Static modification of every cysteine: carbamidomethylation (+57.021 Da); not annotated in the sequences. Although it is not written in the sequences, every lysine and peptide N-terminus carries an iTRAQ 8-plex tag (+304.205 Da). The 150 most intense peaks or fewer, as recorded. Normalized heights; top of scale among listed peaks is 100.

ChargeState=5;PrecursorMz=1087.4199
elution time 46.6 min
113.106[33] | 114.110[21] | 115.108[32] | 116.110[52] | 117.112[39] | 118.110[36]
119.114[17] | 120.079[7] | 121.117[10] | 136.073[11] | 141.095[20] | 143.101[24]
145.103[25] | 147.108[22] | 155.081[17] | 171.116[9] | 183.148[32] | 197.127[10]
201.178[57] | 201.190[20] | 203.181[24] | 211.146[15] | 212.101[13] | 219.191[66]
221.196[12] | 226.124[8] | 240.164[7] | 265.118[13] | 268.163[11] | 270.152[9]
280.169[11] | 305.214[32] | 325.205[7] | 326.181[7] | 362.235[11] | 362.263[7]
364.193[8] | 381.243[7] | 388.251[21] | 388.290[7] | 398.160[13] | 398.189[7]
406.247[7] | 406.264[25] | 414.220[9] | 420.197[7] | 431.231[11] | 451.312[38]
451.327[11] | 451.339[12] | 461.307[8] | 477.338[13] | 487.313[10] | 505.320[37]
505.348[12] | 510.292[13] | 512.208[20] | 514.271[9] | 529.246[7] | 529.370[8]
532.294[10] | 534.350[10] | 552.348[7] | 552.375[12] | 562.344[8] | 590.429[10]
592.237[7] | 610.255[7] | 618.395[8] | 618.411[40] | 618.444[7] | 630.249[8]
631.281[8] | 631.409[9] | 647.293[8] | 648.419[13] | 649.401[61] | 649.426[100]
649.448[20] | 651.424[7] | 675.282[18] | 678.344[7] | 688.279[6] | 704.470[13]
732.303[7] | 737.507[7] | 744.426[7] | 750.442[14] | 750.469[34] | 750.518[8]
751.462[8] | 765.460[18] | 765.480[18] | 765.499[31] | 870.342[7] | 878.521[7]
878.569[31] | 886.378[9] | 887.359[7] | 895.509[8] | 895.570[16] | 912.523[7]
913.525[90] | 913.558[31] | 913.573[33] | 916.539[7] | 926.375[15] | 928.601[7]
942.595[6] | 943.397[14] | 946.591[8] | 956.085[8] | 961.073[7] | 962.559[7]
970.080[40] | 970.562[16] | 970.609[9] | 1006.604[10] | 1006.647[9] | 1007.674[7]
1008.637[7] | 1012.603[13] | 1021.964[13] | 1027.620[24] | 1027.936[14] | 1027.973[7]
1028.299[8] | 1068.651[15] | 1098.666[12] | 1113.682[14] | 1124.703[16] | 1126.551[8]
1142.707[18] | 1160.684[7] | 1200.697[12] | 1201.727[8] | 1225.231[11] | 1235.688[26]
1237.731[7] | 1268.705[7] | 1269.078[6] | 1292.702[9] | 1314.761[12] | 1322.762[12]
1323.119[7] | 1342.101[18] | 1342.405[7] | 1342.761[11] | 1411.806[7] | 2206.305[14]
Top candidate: TVLFLQNDGTLKPVAIELSKPNPQGDNYGPISTVYTPTK
Chance of being right: 99%
Chemical formula: C219[13C]28H399N59[15N]4O72
Calculated monoisotopic mass: 5432.0318 Da
Mass error: +5.8 ppm
Cleavages seen: 19 of 38
Measured neutral mass: 5432.063 Da
Order taken from the database: N7-D8, T10-K12, P13-A15, I16-K20, P21-Y28, G29-I31, S32-T33
Peak assignments:
reporter ion	113.106
reporter ion	114.110
reporter ion	115.108
reporter ion	116.110
reporter ion	117.112
reporter ion	118.110
reporter ion	119.114
reporter ion	121.117
imm(Y)	136.073
internal PVA	268.163
whole tag	305.214
b1	406.264
internal YGPI	431.231
y1	451.312
a2	477.338
b2-H2O	487.313
b2	505.320
internal PVAIE	510.292
internal PQGDN	512.208
y2-H2O	534.350
y2	552.375
a3	590.429
b3	618.411
y3-H2O	631.409
y3	649.426
y4	750.469
b4	765.480
b5	878.569
y5-H2O	895.509
y5	913.525
b12-H2O^2+	961.073
b12^2+	970.080
b6	1006.604
y6	1012.603
b20^3+	1027.620
y8	1200.697
b8	1235.688
b9	1292.702
b28^3+	1322.762
b31^3+	1411.806
b15	2206.305

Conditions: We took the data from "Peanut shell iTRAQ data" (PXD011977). Sample source (organism): Arachis hypogaea. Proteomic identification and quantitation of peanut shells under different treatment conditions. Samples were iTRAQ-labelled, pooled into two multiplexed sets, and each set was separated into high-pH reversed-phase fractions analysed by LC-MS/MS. Conditions of this sample: run type: fraction series; material: shell; extract: high-pH reversed-phase peptide fraction; itraq channels: mixed treatment conditions. Digestion: trypsin. What were the spectra measured on? TripleTOF 5600.